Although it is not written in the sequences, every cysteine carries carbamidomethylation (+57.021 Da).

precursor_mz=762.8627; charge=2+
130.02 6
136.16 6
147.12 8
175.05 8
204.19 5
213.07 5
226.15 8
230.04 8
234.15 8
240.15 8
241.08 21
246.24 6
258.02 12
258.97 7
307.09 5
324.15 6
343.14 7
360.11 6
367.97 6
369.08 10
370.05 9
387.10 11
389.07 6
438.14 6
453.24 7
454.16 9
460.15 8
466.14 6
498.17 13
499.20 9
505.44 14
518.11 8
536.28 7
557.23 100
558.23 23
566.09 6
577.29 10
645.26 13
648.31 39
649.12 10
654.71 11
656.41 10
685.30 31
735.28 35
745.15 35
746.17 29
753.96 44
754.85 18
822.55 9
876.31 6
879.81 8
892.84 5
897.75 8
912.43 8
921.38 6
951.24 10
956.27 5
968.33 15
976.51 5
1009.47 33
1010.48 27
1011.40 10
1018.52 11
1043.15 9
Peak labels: 130.02 is y1-NH3 | 147.12 is y1 | 230.04 is a2 | 234.15 is y2 | 240.15 is b2-H2O | 241.08 is b2-NH3 | 258.02 is b2 | 343.14 is y7++ | 369.08 is b3-H2O | 387.10 is b3 | 460.15 is y4 | 498.17 is b4-H2O | 505.44 is y10++ | 557.23 is y5 | 558.23 is y5 isotope | 685.30 is y7 | 753.96 is p-H2O++ | 912.43 is y9 | 968.33 is b9 | 1009.47 is y10
Candidate sequences:
#1 QEEEPQVGAPPESK | 0.99
Molecular formula: C64H101N17O26 | Precursor mass error: +0.3 ppm | Matched intensity: 45% | Bonds covered: 9 of 13 | Taxon: Homo sapiens | Observed mass: 1523.711 Da

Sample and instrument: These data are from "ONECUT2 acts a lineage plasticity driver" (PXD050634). The sample comes from Homo sapiens. Recorded for this sample: treatment: Myc-Trap pull-down (bait ONECUT2-myc); extract: Myc-Trap immunoprecipitate, in-gel tryptic digest. The protein sample was treated with trypsin for digestion. MS/MS acquired on Orbitrap Fusion Lumos. Fragment m/z values are accurate only to about 0.5.